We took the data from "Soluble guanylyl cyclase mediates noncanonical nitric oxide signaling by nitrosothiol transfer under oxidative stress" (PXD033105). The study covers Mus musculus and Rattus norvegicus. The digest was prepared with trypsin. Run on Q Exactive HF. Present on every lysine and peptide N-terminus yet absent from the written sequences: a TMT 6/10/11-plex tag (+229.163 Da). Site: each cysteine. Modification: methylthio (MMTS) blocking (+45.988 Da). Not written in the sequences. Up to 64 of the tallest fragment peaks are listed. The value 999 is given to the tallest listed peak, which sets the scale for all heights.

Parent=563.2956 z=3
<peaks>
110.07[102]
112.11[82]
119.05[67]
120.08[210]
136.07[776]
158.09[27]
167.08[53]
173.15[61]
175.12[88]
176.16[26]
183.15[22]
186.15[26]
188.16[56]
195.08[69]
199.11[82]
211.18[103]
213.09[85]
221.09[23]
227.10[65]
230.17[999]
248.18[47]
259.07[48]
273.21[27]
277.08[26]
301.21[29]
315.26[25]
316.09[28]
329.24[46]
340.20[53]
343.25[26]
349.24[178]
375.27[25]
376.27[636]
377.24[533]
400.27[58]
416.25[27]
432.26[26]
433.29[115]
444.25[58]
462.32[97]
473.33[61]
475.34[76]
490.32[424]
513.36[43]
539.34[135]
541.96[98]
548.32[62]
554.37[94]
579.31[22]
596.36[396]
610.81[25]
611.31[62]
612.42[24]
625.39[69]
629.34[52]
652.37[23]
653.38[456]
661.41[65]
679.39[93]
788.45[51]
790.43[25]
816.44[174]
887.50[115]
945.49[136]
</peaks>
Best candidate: FLYYEM(ox)GYK [high, 99%]
Error: -4.9 ppm; Matched intensity: 70%
Peak identities:
<peaks>
110.07[102] ?
112.11[82] ?
119.05[67] ?
120.08[210] F immonium
136.07[776] Y immonium
158.09[27] ?
167.08[53] ?
173.15[61] ?
175.12[88] ?
176.16[26] ?
183.15[22] ?
186.15[26] ?
188.16[56] ?
195.08[69] ?
199.11[82] ?
211.18[103] ?
213.09[85] ?
221.09[23] ?
227.10[65] ?
230.17[999] whole tag
248.18[47] ?
259.07[48] internal EM(ox)-H2O
273.21[27] ?
277.08[26] internal EM(ox)
301.21[29] ?
315.26[25] ?
316.09[28] ?
329.24[46] ?
340.20[53] ?
343.25[26] ?
349.24[178] a1
375.27[25] ?
376.27[636] y1
377.24[533] b1
400.27[58] ?
416.25[27] ?
432.26[26] ?
433.29[115] ?
444.25[58] ?
462.32[97] a2
473.33[61] ?
475.34[76] ?
490.32[424] b2
513.36[43] ?
539.34[135] y2
541.96[98] prec-CH4SO+++
548.32[62] ?
554.37[94] ?
579.31[22] ?
596.36[396] y3
610.81[25] ?
611.31[62] ?
612.42[24] ?
625.39[69] a3
629.34[52] ?
652.37[23] ?
653.38[456] b3
661.41[65] ?
679.39[93] y4-CH4SO
788.45[51] a4
790.43[25] ?
816.44[174] b4
887.50[115] ?
945.49[136] b5
</peaks>